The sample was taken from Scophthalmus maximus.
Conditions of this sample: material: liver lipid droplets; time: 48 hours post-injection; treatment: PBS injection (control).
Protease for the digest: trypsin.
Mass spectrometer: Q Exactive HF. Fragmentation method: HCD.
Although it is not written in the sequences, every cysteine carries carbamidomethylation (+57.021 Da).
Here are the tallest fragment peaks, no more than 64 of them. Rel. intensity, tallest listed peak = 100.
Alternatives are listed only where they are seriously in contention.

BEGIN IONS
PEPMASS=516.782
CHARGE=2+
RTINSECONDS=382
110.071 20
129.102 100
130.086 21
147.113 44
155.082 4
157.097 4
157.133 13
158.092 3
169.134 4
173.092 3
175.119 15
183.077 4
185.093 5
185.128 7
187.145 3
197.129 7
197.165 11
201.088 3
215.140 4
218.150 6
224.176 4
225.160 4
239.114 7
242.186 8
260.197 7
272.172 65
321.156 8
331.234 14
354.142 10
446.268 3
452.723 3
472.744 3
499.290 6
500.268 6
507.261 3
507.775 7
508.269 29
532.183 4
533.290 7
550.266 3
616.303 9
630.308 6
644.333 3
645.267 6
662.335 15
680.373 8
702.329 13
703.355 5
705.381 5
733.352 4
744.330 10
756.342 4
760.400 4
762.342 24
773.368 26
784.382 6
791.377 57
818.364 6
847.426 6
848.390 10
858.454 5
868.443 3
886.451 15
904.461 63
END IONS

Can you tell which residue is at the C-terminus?
That is lysine (K).

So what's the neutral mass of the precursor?
1031.549 Da, calculated as (m/z − 1.00728) × 2.

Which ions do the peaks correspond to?
147.113 = y1; 260.197 = y2; 331.234 = y3; 533.290 = y5; 662.335 = y6; 791.377 = y7; 904.461 = y8; 242.186 = b2; 500.268 = b4; 702.329 = b6; 773.368 = b7; 886.451 = b8; 129.102 = y1-H2O; 130.086 = y1-NH3; 224.176 = b2-H2O; 225.160 = b2-NH3; 756.342 = b7-NH3; 868.443 = b8-H2O; 858.454 = a8; 507.775 = p-H2O^2+; 508.269 = p-NH3^2+; 157.133 = AL-CO internal; 185.128 = AL internal

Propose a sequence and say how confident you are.
KLEESDALK (99%)

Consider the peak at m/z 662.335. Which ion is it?
Peak m/z 662.335 -> y6: the last 6 residues (ESDALK), charge 1+.

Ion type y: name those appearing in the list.
y1, y2, y3, y5, y6, y7 and y8.

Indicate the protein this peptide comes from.
Mitochondrial import inner membrane translocase subunit TIM44 (timm44, A0A2U9C5J8), residues 115 to 123 (not unique: other genes encoding it, 1).

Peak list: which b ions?
b2, b4, b6, b7 and b8.